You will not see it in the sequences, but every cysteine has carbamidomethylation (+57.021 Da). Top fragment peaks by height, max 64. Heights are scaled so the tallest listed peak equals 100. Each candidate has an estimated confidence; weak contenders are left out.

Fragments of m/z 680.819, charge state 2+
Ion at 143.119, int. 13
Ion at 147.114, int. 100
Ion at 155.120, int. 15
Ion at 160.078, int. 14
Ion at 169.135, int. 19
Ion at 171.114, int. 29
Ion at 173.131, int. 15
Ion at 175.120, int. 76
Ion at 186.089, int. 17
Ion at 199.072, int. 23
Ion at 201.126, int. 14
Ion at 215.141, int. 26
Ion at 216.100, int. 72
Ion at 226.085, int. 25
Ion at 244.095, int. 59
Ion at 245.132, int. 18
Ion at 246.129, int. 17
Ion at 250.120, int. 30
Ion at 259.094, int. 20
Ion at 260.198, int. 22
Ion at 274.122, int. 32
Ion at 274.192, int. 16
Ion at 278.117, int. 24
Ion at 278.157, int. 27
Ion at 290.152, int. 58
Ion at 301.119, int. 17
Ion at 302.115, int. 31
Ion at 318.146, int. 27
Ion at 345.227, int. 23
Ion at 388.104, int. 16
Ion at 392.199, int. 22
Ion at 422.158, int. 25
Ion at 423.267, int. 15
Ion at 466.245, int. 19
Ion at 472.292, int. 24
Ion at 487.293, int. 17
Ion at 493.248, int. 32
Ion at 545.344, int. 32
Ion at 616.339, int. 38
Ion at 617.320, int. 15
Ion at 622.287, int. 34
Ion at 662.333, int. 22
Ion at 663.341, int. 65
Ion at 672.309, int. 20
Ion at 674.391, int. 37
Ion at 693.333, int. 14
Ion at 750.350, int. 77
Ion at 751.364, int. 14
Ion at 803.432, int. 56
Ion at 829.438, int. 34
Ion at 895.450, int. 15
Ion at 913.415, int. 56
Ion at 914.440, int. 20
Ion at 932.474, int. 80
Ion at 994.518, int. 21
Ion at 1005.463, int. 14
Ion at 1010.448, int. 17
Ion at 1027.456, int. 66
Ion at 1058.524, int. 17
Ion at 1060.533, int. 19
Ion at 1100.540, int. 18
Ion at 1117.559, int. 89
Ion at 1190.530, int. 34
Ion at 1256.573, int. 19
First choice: NEGQEEESLAVR - 0.90
Calculated mass: 1359.6266 Da
Explained intensity: 32%
Cleavages seen: 9 of 11
Protein: Putative cuticle protein (BmorCPR28, C0H6L9)
Position in protein: 57-68
Protein's organism: Bombyx mori
Assigned peaks: y(1) = 175.120; y(2) = 274.192; y(3) = 345.227; y(5) = 545.344; y(6) = 674.391; y(7) = 803.432; y(8) = 932.474; y(9) = 1060.533; y(10) = 1117.559; b(2) = 244.095; b(3) = 301.119; y(10)-NH3 = 1100.540; b(2)-H2O = 226.085; a(2) = 216.100; precursor-NH3^2 = 672.309

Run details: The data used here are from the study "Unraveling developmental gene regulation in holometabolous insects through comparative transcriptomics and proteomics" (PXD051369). The analysed material came from Bombyx mori. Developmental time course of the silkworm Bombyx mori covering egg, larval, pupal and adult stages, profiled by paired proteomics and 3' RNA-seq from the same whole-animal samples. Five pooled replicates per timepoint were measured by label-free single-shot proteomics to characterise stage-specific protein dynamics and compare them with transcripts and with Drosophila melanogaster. The sample: material: whole animal; time: egg, freshly laid (white); stage: egg. For digestion, trypsin was used. Instrument and fragmentation method: Orbitrap Exploris 480, HCD.